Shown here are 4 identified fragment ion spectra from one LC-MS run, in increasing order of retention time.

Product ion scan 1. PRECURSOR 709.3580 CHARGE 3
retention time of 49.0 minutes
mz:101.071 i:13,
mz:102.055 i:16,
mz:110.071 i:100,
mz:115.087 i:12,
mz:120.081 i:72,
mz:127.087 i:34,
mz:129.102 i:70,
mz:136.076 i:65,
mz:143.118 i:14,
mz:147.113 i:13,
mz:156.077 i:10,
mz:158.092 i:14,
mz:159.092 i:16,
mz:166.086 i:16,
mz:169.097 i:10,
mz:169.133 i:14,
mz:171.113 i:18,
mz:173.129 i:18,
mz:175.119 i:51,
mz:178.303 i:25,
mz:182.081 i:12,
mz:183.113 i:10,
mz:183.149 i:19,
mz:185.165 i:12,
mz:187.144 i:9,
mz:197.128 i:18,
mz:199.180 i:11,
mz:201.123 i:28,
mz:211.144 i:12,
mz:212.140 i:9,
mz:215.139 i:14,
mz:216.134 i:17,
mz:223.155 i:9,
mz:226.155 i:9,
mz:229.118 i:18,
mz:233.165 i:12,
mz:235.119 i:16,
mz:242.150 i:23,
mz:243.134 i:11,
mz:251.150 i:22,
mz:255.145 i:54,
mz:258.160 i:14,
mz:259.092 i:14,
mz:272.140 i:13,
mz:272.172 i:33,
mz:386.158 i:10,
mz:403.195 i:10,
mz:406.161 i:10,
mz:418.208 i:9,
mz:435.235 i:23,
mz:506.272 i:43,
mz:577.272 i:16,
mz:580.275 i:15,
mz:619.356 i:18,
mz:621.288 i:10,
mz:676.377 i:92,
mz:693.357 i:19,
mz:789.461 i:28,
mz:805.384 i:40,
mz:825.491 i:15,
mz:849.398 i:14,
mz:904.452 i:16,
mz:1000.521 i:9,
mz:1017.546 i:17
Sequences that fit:
* SKEEFIDLM(ox)NNLGLAYPR (99%)
Modifications: oxidation on M9 | Elemental formula: C94H148N24O30S | Monoisotopic mass: 2125.0514 Da | Intensity explained: 43% | Protein: Persulfide dioxygenase ETHE1, mitochondrial (O3P69_005751, A0AAW0UA82) | Location: 265-282 | Measured neutral mass: 2125.052 Da | Stretches of unproven order: S1-K2, E3-F5, I6-D7, L8-M9
Annotation:
mz:101.071 i:13 ann:n/a,
mz:102.055 i:16 ann:immonium E,
mz:110.071 i:100 ann:n/a,
mz:115.087 i:12 ann:n/a,
mz:120.081 i:72 ann:immonium F,
mz:127.087 i:34 ann:n/a,
mz:129.102 i:70 ann:n/a,
mz:136.076 i:65 ann:immonium Y,
mz:143.118 i:14 ann:n/a,
mz:147.113 i:13 ann:n/a,
mz:156.077 i:10 ann:n/a,
mz:158.092 i:14 ann:y1-NH3,
mz:159.092 i:16 ann:n/a,
mz:166.086 i:16 ann:n/a,
mz:169.097 i:10 ann:n/a,
mz:169.133 i:14 ann:n/a,
mz:171.113 i:18 ann:n/a,
mz:173.129 i:18 ann:n/a,
mz:175.119 i:51 ann:y1,
mz:178.303 i:25 ann:n/a,
mz:182.081 i:12 ann:n/a,
mz:183.113 i:10 ann:n/a,
mz:183.149 i:19 ann:n/a,
mz:185.165 i:12 ann:n/a,
mz:187.144 i:9 ann:n/a,
mz:197.128 i:18 ann:n/a,
mz:199.180 i:11 ann:n/a,
mz:201.123 i:28 ann:n/a,
mz:211.144 i:12 ann:n/a,
mz:212.140 i:9 ann:n/a,
mz:215.139 i:14 ann:n/a,
mz:216.134 i:17 ann:b2,
mz:223.155 i:9 ann:n/a,
mz:226.155 i:9 ann:n/a,
mz:229.118 i:18 ann:n/a,
mz:233.165 i:12 ann:n/a,
mz:235.119 i:16 ann:n/a,
mz:242.150 i:23 ann:int. GLA,
mz:243.134 i:11 ann:n/a,
mz:251.150 i:22 ann:n/a,
mz:255.145 i:54 ann:y2-NH3,
mz:258.160 i:14 ann:n/a,
mz:259.092 i:14 ann:n/a,
mz:272.140 i:13 ann:n/a,
mz:272.172 i:33 ann:y2,
mz:386.158 i:10 ann:n/a,
mz:403.195 i:10 ann:n/a,
mz:406.161 i:10 ann:int. EEF,
mz:418.208 i:9 ann:y3-NH3,
mz:435.235 i:23 ann:y3,
mz:506.272 i:43 ann:y4,
mz:577.272 i:16 ann:n/a,
mz:580.275 i:15 ann:n/a,
mz:619.356 i:18 ann:y5,
mz:621.288 i:10 ann:b5,
mz:676.377 i:92 ann:y6,
mz:693.357 i:19 ann:n/a,
mz:789.461 i:28 ann:y7,
mz:805.384 i:40 ann:n/a,
mz:825.491 i:15 ann:n/a,
mz:849.398 i:14 ann:b7,
mz:904.452 i:16 ann:n/a,
mz:1000.521 i:9 ann:y9-NH3,
mz:1017.546 i:17 ann:y9

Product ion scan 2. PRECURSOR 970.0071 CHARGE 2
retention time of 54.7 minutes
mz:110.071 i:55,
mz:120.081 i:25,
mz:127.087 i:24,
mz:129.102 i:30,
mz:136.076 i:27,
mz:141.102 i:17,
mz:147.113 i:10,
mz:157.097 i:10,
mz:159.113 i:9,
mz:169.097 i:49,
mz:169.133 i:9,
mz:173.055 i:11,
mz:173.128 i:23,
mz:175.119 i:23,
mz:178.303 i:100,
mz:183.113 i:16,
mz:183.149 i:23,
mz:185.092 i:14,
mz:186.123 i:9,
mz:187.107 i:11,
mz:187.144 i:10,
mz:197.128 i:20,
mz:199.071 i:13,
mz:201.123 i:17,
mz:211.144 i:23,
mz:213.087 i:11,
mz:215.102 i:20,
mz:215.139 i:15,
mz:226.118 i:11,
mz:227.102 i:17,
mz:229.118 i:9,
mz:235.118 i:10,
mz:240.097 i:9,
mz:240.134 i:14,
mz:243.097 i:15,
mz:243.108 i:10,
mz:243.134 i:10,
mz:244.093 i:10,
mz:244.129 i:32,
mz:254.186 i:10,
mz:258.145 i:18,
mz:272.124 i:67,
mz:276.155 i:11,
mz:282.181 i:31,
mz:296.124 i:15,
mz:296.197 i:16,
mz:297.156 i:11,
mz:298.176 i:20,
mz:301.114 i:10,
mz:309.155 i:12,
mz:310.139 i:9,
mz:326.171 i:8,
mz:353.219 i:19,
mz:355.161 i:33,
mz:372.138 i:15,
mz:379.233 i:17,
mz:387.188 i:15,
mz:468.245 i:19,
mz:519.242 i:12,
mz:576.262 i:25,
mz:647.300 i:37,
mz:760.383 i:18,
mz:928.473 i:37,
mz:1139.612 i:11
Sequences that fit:
* DGVLTVESPLPAIAGNEEK (99%)
Modifications: none | Elemental formula: C84H139N21O31 | Monoisotopic mass: 1937.9946 Da | Intensity explained: 35% | Measured neutral mass: 1938.000 Da | Stretches of unproven order: D1-G2, L4-L10, P11-A12, N16-E17
Annotation:
mz:110.071 i:55 ann:n/a,
mz:120.081 i:25 ann:n/a,
mz:127.087 i:24 ann:n/a,
mz:129.102 i:30 ann:y1-H2O,
mz:136.076 i:27 ann:n/a,
mz:141.102 i:17 ann:n/a,
mz:147.113 i:10 ann:y1,
mz:157.097 i:10 ann:n/a,
mz:159.113 i:9 ann:n/a,
mz:169.097 i:49 ann:n/a,
mz:169.133 i:9 ann:n/a,
mz:173.055 i:11 ann:b2,
mz:173.128 i:23 ann:n/a,
mz:175.119 i:23 ann:n/a,
mz:178.303 i:100 ann:n/a,
mz:183.113 i:16 ann:n/a,
mz:183.149 i:23 ann:n/a,
mz:185.092 i:14 ann:n/a,
mz:186.123 i:9 ann:n/a,
mz:187.107 i:11 ann:n/a,
mz:187.144 i:10 ann:n/a,
mz:197.128 i:20 ann:n/a,
mz:199.071 i:13 ann:n/a,
mz:201.123 i:17 ann:n/a,
mz:211.144 i:23 ann:n/a,
mz:213.087 i:11 ann:n/a,
mz:215.102 i:20 ann:n/a,
mz:215.139 i:15 ann:n/a,
mz:226.118 i:11 ann:n/a,
mz:227.102 i:17 ann:n/a,
mz:229.118 i:9 ann:n/a,
mz:235.118 i:10 ann:n/a,
mz:240.097 i:9 ann:n/a,
mz:240.134 i:14 ann:n/a,
mz:243.097 i:15 ann:n/a,
mz:243.108 i:10 ann:int. AGN,
mz:243.134 i:10 ann:n/a,
mz:244.093 i:10 ann:n/a,
mz:244.129 i:32 ann:a3,
mz:254.186 i:10 ann:n/a,
mz:258.145 i:18 ann:y2-H2O,
mz:272.124 i:67 ann:b3,
mz:276.155 i:11 ann:y2,
mz:282.181 i:31 ann:int. LPA,
mz:296.124 i:15 ann:n/a,
mz:296.197 i:16 ann:n/a,
mz:297.156 i:11 ann:n/a,
mz:298.176 i:20 ann:int. SPL,
mz:301.114 i:10 ann:int. GNE,
mz:309.155 i:12 ann:n/a,
mz:310.139 i:9 ann:n/a,
mz:326.171 i:8 ann:n/a,
mz:353.219 i:19 ann:int. PAIA,
mz:355.161 i:33 ann:n/a,
mz:372.138 i:15 ann:n/a,
mz:379.233 i:17 ann:int. PLPA,
mz:387.188 i:15 ann:y3-H2O,
mz:468.245 i:19 ann:b5-H2O,
mz:519.242 i:12 ann:y4,
mz:576.262 i:25 ann:y5,
mz:647.300 i:37 ann:y6,
mz:760.383 i:18 ann:y7,
mz:928.473 i:37 ann:y9,
mz:1139.612 i:11 ann:n/a

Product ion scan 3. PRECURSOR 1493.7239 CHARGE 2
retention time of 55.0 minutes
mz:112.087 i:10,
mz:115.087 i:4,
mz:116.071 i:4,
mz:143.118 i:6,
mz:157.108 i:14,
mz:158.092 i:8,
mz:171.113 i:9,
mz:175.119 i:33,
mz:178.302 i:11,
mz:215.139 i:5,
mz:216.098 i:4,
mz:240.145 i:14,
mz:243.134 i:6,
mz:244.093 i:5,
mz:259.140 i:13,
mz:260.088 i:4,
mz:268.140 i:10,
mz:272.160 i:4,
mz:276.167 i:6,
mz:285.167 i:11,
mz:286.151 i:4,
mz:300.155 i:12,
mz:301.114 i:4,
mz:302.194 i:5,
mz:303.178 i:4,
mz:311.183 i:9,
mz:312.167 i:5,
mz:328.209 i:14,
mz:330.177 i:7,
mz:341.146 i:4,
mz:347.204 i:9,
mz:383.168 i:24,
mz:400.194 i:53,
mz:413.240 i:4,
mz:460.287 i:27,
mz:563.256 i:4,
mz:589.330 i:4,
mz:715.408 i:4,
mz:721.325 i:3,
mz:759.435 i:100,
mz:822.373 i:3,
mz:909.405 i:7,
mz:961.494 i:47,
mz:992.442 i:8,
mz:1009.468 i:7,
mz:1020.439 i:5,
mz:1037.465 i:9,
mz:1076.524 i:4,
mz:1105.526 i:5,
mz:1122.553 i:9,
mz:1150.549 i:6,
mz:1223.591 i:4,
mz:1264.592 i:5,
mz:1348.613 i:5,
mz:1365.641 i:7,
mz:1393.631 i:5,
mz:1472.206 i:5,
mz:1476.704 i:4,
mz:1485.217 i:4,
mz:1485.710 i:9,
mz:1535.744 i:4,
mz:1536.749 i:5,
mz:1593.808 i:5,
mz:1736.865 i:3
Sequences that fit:
* RQDYGTTSQINEGLTVFDSDGLELATR (99%)
Modifications: none | Elemental formula: C126H200N36O48 | Monoisotopic mass: 2985.4316 Da | Intensity explained: 82% | Protein: Uncharacterized protein (D2DT20) | Location: 23-49 | Measured neutral mass: 2985.433 Da | Stretches of unproven order: R1-Q2, G5-T6, G13-V16, S19-D20, G21-L22
Annotation:
mz:112.087 i:10 ann:immonium R-NH3,
mz:115.087 i:4 ann:n/a,
mz:116.071 i:4 ann:n/a,
mz:143.118 i:6 ann:int. GL-CO,
mz:157.108 i:14 ann:y1-H2O,
mz:158.092 i:8 ann:y1-NH3,
mz:171.113 i:9 ann:int. GL,
mz:175.119 i:33 ann:y1,
mz:178.302 i:11 ann:n/a,
mz:215.139 i:5 ann:int. LT,
mz:216.098 i:4 ann:int. SQ,
mz:240.145 i:14 ann:n/a,
mz:243.134 i:6 ann:int. LE,
mz:244.093 i:5 ann:int. QD,
mz:259.140 i:13 ann:y2-NH3,
mz:260.088 i:4 ann:int. SDG,
mz:268.140 i:10 ann:b2-NH3,
mz:272.160 i:4 ann:int. GLT,
mz:276.167 i:6 ann:y2,
mz:285.167 i:11 ann:b2,
mz:286.151 i:4 ann:n/a,
mz:300.155 i:12 ann:int. EGL,
mz:301.114 i:4 ann:int. NEG,
mz:302.194 i:5 ann:n/a,
mz:303.178 i:4 ann:n/a,
mz:311.183 i:9 ann:n/a,
mz:312.167 i:5 ann:n/a,
mz:328.209 i:14 ann:n/a,
mz:330.177 i:7 ann:y3-NH3,
mz:341.146 i:4 ann:n/a,
mz:347.204 i:9 ann:y3,
mz:383.168 i:24 ann:b3-NH3,
mz:400.194 i:53 ann:b3,
mz:413.240 i:4 ann:int. GLEL,
mz:460.287 i:27 ann:y4,
mz:563.256 i:4 ann:b4,
mz:589.330 i:4 ann:y5,
mz:715.408 i:4 ann:n/a,
mz:721.325 i:3 ann:b6,
mz:759.435 i:100 ann:y7,
mz:822.373 i:3 ann:b7,
mz:909.405 i:7 ann:b8,
mz:961.494 i:47 ann:y9,
mz:992.442 i:8 ann:n/a,
mz:1009.468 i:7 ann:a9,
mz:1020.439 i:5 ann:b9-NH3,
mz:1037.465 i:9 ann:b9,
mz:1076.524 i:4 ann:y10,
mz:1105.526 i:5 ann:n/a,
mz:1122.553 i:9 ann:a10,
mz:1150.549 i:6 ann:b10,
mz:1223.591 i:4 ann:y11,
mz:1264.592 i:5 ann:b11,
mz:1348.613 i:5 ann:n/a,
mz:1365.641 i:7 ann:a12,
mz:1393.631 i:5 ann:b12,
mz:1472.206 i:5 ann:n/a,
mz:1476.704 i:4 ann:n/a,
mz:1485.217 i:4 ann:p-NH3^2,
mz:1485.710 i:9 ann:p-NH3^2 13C,
mz:1535.744 i:4 ann:n/a,
mz:1536.749 i:5 ann:n/a,
mz:1593.808 i:5 ann:y15,
mz:1736.865 i:3 ann:n/a

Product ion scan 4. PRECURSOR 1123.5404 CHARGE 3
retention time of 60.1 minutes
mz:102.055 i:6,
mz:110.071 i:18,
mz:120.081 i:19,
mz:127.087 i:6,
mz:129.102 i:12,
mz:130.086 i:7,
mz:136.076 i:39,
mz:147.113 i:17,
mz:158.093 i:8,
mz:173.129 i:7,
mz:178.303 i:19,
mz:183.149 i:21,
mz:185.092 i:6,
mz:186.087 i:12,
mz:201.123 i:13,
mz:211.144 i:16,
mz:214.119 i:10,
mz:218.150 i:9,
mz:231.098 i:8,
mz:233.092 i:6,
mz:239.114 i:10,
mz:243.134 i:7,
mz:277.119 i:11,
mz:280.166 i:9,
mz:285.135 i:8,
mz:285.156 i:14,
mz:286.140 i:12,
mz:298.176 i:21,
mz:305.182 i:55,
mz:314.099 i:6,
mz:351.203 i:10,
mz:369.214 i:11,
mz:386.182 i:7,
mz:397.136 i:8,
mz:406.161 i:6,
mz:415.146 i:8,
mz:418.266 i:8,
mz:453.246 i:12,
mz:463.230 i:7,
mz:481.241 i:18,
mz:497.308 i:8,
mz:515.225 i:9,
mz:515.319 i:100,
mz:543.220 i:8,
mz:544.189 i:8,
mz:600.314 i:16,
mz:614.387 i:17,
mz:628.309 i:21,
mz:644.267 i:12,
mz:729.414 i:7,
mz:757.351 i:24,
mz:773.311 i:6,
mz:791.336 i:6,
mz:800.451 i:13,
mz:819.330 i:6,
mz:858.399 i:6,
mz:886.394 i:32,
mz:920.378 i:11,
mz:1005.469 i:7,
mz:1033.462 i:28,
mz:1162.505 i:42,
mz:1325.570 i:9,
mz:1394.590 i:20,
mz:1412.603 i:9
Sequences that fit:
* LETHFEEFEYSLVNAVDDTTEVADVPISAK (99%)
Modifications: none | Elemental formula: C150H226N34O54 | Monoisotopic mass: 3367.5984 Da | Intensity explained: 87% | Protein: Hemocyanin subunit 1 (A0A0U1ZVT9) | Location: 445-474 | Measured neutral mass: 3367.599 Da | Stretches of unproven order: L1-E2, T3-H4, L12-V22
Annotation:
mz:102.055 i:6 ann:immonium E,
mz:110.071 i:18 ann:immonium H,
mz:120.081 i:19 ann:immonium F,
mz:127.087 i:6 ann:n/a,
mz:129.102 i:12 ann:y1-H2O,
mz:130.086 i:7 ann:y1-NH3,
mz:136.076 i:39 ann:immonium Y,
mz:147.113 i:17 ann:y1,
mz:158.093 i:8 ann:int. NA-CO,
mz:173.129 i:7 ann:n/a,
mz:178.303 i:19 ann:n/a,
mz:183.149 i:21 ann:int. PI-CO,
mz:185.092 i:6 ann:n/a,
mz:186.087 i:12 ann:int. NA,
mz:201.123 i:13 ann:y2-NH3,
mz:211.144 i:16 ann:int. PI,
mz:214.119 i:10 ann:int. VN,
mz:218.150 i:9 ann:y2,
mz:231.098 i:8 ann:int. ET,
mz:233.092 i:6 ann:n/a,
mz:239.114 i:10 ann:int. TH,
mz:243.134 i:7 ann:b2,
mz:277.119 i:11 ann:int. FE,
mz:280.166 i:9 ann:int. PIS-H2O,
mz:285.135 i:8 ann:int. HF,
mz:285.156 i:14 ann:int. VNA,
mz:286.140 i:12 ann:int. AVD,
mz:298.176 i:21 ann:int. PIS,
mz:305.182 i:55 ann:y3,
mz:314.099 i:6 ann:n/a,
mz:351.203 i:10 ann:n/a,
mz:369.214 i:11 ann:int. PISA,
mz:386.182 i:7 ann:int. THF,
mz:397.136 i:8 ann:n/a,
mz:406.161 i:6 ann:int. FEE,
mz:415.146 i:8 ann:n/a,
mz:418.266 i:8 ann:y4,
mz:453.246 i:12 ann:a4,
mz:463.230 i:7 ann:b4-H2O,
mz:481.241 i:18 ann:b4,
mz:497.308 i:8 ann:y5-H2O,
mz:515.225 i:9 ann:int. ETHF,
mz:515.319 i:100 ann:y5,
mz:543.220 i:8 ann:int. HFEE,
mz:544.189 i:8 ann:n/a,
mz:600.314 i:16 ann:a5,
mz:614.387 i:17 ann:y6,
mz:628.309 i:21 ann:b5,
mz:644.267 i:12 ann:n/a,
mz:729.414 i:7 ann:y7,
mz:757.351 i:24 ann:b6,
mz:773.311 i:6 ann:n/a,
mz:791.336 i:6 ann:n/a,
mz:800.451 i:13 ann:y8,
mz:819.330 i:6 ann:n/a,
mz:858.399 i:6 ann:a7,
mz:886.394 i:32 ann:b7,
mz:920.378 i:11 ann:n/a,
mz:1005.469 i:7 ann:a8,
mz:1033.462 i:28 ann:b8,
mz:1162.505 i:42 ann:b9,
mz:1325.570 i:9 ann:b10,
mz:1394.590 i:20 ann:b11-H2O,
mz:1412.603 i:9 ann:b11

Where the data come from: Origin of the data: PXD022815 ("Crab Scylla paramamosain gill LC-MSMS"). Organism of origin: Scylla paramamosain. Gill proteins extracted with 8 M urea and sonication, cleaned up, separated by SDS-PAGE in five fractions, in-gel trypsin digestion, fractions pooled; C18 nanoLC with 194 min gradient on Orbitrap Fusion Lumos, DDA HCD; MaxQuant LFQ. The enzyme used for digestion was trypsin. Precursors were fragmented using HCD; instrument: Orbitrap Fusion Lumos.